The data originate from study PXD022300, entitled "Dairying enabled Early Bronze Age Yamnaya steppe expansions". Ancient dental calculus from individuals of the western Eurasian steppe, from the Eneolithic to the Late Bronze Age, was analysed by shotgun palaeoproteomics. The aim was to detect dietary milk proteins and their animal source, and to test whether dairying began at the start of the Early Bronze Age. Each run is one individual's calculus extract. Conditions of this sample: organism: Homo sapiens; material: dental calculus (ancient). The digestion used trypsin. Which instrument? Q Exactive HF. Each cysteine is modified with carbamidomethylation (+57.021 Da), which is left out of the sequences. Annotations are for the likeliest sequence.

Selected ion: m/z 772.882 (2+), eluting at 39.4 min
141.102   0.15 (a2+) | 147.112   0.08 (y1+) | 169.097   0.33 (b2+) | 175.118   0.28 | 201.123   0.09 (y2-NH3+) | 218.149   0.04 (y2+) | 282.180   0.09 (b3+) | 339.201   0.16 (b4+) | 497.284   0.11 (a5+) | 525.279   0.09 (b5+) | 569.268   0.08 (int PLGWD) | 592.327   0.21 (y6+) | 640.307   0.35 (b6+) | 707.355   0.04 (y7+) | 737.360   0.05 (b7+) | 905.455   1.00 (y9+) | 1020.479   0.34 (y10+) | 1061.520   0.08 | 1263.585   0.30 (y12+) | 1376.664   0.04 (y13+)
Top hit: APLGWDPTDTTATAK
Assignment confidence: very high, 99%
Elemental formula: C68H105N17O24; Explained intensity: 91%; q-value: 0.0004; Neutral mass: 1543.749 Da